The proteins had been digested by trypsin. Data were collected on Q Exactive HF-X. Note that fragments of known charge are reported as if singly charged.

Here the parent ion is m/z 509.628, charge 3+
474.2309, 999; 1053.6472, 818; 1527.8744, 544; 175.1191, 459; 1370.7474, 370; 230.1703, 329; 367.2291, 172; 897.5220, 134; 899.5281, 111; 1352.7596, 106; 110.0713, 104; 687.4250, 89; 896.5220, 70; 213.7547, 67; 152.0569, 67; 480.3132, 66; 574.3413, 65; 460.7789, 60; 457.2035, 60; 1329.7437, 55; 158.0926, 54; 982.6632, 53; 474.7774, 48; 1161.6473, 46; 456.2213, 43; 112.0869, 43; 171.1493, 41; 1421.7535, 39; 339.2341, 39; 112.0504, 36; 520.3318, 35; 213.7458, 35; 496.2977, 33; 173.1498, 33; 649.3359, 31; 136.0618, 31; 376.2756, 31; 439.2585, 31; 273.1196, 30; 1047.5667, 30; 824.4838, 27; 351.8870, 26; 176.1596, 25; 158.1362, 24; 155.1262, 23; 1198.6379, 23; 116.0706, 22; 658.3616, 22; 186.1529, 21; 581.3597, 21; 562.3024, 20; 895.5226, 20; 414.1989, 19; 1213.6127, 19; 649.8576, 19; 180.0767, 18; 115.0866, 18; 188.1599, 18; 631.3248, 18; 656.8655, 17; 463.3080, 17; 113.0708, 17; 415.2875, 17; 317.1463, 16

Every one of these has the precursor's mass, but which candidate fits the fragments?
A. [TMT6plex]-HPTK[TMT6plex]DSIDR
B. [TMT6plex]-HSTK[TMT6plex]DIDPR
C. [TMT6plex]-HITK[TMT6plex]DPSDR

C, i.e. [TMT6plex]-HITK[TMT6plex]DPSDR.

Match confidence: high
Assignments: immonium H 110.0713; immonium R-NH3 112.0869; y1-NH3 158.0926; y1 175.1191; intact tag 230.1703; y2-NH3 273.1196; a1 339.2341; b1 367.2291; y4-H2O 456.2213; y4-NH3 457.2035; y4 474.2309; b2 480.3132; internal-TK[TMT6plex]D 574.3413; b3 581.3597; internal-ITK[TMT6plex]D 687.4250; y7 1047.5667; b5 1053.6472; b8 1352.7596